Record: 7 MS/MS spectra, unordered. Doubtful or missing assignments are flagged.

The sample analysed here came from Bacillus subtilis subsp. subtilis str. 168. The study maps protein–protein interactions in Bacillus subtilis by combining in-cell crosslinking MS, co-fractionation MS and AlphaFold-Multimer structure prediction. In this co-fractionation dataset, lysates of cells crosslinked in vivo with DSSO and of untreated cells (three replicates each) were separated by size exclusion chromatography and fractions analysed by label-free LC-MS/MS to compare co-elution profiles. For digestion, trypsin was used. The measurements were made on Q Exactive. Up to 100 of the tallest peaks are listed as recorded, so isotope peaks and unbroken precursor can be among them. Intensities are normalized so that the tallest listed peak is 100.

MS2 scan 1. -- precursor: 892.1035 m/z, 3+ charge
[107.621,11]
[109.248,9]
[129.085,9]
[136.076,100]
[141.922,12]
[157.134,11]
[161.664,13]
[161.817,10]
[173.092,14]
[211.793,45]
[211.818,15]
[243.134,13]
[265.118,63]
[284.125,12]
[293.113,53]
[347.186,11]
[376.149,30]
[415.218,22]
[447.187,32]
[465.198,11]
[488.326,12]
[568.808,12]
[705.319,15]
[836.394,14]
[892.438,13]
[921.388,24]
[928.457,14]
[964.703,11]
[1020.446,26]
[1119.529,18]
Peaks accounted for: y6 (705.32); y8 +TD (921.39); y9 +V (1020.45); y10 +V (1119.53); b2 +YE (293.11); b4 +TA (465.20); b3-18 (376.15); b4-18 (447.19); a2 (265.12); int TA (173.09); int IE (243.13); int ETAI (415.22); imm Y (136.08)
Possible identities:
1) YETAIEIALGASAQHVVTDDEQSAR (confidence 90%)
Calculated monoisotopic mass: 2673.2882 Da | Neutral mass: 2673.289 Da

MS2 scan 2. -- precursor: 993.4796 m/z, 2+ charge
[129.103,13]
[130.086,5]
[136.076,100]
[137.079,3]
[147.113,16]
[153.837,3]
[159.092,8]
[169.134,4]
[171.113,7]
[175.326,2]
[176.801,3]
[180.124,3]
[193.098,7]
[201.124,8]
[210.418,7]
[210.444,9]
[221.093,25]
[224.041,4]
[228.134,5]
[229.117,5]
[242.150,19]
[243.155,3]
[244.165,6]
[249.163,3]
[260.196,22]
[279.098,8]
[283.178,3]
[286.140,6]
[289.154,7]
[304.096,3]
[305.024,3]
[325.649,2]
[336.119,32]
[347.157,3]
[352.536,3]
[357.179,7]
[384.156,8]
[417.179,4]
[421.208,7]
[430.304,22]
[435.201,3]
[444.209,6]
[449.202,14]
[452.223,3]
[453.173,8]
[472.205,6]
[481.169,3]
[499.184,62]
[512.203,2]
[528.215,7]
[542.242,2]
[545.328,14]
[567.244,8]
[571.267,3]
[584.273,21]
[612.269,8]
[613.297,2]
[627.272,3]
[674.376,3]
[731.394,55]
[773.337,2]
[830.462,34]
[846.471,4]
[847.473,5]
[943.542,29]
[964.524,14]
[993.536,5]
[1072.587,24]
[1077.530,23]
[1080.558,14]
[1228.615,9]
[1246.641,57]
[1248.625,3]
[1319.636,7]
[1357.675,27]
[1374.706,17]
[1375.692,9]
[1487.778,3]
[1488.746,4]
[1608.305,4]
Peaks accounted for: y1 +K (147.11); y2 +I (260.20); y4 +GI (430.30); y5 +D (545.33); y6 +E (674.38); y7 +G (731.39); y8 +V (830.46); y9 +I (943.54); y10 +E (1072.59); y11 +C[+71.0371] (1246.64); y12 +Q (1374.71); y13 +I (1487.78); b2 +YG (221.09); b3 +Y (384.16); b4 +D (499.18); b5 +I (612.27); y1-18 (129.10); y1-17 (130.09); y11-18 (1228.62); y12-17 (1357.68); b4-18 (481.17); a2 (193.10); a5 (584.27); int GI (171.11); int DI-28 (201.12); int DI (229.12); int IQ (242.15); int YD (279.10); int VGE (286.14); int C[+71.0371]E (304.10); int GYD (336.12); int DIQ (357.18); int C[+71.0371]EI (417.18); int GYDI (449.20); imm Y (136.08); imm Y 13C (137.08); int IQ 13C (243.16)
Possible identities:
1) YGYDIQC[+71.0371]EIVGEDGIIK (confidence 90%)
Neutral mass: 1984.945 Da

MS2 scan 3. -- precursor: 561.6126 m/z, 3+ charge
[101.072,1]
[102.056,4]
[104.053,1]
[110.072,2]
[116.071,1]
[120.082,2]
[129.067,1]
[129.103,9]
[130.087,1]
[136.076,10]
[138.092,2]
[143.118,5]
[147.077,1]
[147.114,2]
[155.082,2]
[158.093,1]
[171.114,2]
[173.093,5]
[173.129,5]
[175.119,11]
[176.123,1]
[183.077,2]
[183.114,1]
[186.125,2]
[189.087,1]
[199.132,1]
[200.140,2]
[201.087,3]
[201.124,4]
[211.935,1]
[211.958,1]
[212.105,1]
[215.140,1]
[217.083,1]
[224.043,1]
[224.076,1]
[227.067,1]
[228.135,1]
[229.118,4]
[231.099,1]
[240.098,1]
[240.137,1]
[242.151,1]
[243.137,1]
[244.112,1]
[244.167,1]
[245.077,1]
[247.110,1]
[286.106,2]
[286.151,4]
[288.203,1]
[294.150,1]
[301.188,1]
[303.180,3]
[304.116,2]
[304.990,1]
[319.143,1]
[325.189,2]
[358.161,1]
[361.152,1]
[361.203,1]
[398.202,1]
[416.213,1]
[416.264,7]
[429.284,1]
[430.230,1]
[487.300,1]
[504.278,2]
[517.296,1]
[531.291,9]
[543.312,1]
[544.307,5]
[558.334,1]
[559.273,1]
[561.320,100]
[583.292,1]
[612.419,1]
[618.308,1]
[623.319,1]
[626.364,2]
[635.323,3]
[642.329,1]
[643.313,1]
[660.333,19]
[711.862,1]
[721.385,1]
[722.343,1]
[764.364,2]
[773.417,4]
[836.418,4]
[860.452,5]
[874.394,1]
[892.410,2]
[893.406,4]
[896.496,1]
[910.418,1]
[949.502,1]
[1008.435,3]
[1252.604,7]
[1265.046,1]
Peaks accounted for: y1 +R (175.12); y2 +Q (303.18); y3 +L (416.26); y4 +D (531.29); y5 +E (660.33); y6 +I (773.42); y7 +S (860.45); b2 +AE (201.09); b4 +KT (430.23); b5 +E (559.27); b6 +Y (722.34); b8 +TS (910.42); y1-17 (158.09); y2-17 (286.15); y5-18 (642.33); y5-17 (643.31); y10-18(2+) (618.31); b2-18 (183.08); b8-18 (892.41); a2 (173.09); a3 (301.19); int SI-28 (173.13); int SI-18 (183.11); int TS (189.09); int SI (201.12); int ED-28 (217.08); int ED-18 (227.07); int DL (229.12); int TE (231.10); int LQ (242.15); int ED (245.08); int IED (358.16); imm Q (101.07); imm E (102.06); imm Y (136.08); y1 13C (176.12)
Possible identities:
1) AEKTEYTSIEDLQR (confidence 99%)
Calculated monoisotopic mass: 1681.8159 Da | Neutral mass: 1681.816 Da

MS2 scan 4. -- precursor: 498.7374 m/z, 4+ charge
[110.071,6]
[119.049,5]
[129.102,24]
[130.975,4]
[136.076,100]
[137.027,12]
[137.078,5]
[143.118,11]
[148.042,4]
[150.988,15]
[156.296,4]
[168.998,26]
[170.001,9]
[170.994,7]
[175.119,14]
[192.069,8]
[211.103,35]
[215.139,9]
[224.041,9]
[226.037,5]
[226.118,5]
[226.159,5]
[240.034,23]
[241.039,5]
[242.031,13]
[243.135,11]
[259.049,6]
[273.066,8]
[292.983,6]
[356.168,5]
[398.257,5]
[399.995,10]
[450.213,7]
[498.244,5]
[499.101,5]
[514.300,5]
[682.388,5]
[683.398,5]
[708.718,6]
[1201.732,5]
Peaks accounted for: y1 +R (175.12); y3 +TC[+71.0371] (450.21); b2-17 (226.12); imm Y (136.08); imm Y 13C (137.08)
Possible identities:
1) KNPYYYLREDEATC[+71.0371]R (confidence 60%)
2) none of these (confidence 40%)
Neutral mass: 1990.920 Da

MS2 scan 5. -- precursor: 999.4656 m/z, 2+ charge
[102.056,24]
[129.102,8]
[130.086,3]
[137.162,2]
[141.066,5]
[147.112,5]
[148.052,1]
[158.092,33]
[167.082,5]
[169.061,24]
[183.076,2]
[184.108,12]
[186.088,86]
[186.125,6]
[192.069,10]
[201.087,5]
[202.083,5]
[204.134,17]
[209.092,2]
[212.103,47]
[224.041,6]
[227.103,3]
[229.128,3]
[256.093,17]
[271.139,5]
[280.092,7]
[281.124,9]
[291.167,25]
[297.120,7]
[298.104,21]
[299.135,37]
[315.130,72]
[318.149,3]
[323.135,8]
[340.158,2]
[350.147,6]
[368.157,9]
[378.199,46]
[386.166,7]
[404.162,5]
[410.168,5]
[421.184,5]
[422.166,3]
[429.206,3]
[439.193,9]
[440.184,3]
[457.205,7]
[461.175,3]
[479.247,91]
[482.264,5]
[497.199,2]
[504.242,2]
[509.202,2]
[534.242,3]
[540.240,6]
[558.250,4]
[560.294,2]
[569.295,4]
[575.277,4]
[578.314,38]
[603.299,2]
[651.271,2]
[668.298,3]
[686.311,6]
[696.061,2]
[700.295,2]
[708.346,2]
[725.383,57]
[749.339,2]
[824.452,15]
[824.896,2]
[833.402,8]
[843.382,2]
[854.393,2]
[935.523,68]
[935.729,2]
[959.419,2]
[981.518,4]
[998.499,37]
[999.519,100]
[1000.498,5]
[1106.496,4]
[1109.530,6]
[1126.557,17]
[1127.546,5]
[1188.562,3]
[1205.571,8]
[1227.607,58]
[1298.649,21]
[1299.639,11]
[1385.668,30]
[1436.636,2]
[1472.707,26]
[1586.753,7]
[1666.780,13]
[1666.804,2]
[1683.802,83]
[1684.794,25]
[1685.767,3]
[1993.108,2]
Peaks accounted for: y1 +K (147.11); y2 +G (204.13); y3 +S (291.17); y4 +S (378.20); y5 +T (479.25); y6 +V (578.31); y7 +F (725.38); y8 +V (824.45); y10 +QC[+71.0371] (1126.56); y11 +T (1227.61); y12 +A (1298.65); y13 +S (1385.67); y14 +S (1472.71); y15 +N (1586.75); y16 +P (1683.80); b2 +NA (186.09); b3 +E (315.13); b7 (700.30); y1-18 (129.10); y1-17 (130.09); y2-18 (186.13); y10-17 (1109.53); y16-17 (1666.78); y16-18(2+) (833.40); b2-17 (169.06); b3-18 (297.12); b3-17 (298.10); b5-17 (509.20); a2 (158.09); int AE-18 (183.08); int PN-28 (184.11); int AE (201.09); int NS (202.08); int EP-18 (209.09); int PN (212.10); int EP (227.10); int PNS-18 (281.12); int PNS (299.14); int PNSS (386.17); int TQC[+71.0371] (404.16); int PNSSA (457.21); int PNSSAT (558.25); imm E (102.06); y16 13C (1684.79)
Possible identities:
1) NAEPNSSATQC[+71.0371]VFVTSSGK (confidence 90%)
Neutral mass: 1996.917 Da

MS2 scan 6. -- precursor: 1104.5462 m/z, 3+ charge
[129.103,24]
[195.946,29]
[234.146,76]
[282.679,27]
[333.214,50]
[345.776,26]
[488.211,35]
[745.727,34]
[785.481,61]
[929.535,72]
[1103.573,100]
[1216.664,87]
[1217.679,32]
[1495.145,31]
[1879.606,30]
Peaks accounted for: y2 +SK (234.15); y3 +V (333.21); y7 (785.48); y9 +GS (929.54); y11 +IC[+71.0371] (1216.66); y1-18 (129.10)
Possible identities:
1) EVNPSPYMAYLETPDFQIIC[+71.0371]GSPELLVSK (confidence 60%)
2) none of these (confidence 40%)
Neutral mass: 3310.617 Da

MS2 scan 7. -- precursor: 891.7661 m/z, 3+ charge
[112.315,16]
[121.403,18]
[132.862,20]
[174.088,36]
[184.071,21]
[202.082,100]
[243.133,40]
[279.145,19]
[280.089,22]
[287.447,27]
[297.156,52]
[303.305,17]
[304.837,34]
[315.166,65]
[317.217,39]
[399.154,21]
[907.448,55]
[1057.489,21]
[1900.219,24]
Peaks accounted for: y3 +GLK (317.22); y9 (907.45); b2 +NS (202.08); b3 +I (315.17); b11 (1057.49); b2-18 (184.07); b3-18 (297.16); a2 (174.09); int IE (243.13)
Possible identities:
1) NSIEATDGTPAHLQM(ox)LAAAGDFEGLK (confidence 60%)
2) none of these (confidence 40%)
Neutral mass: 2672.276 Da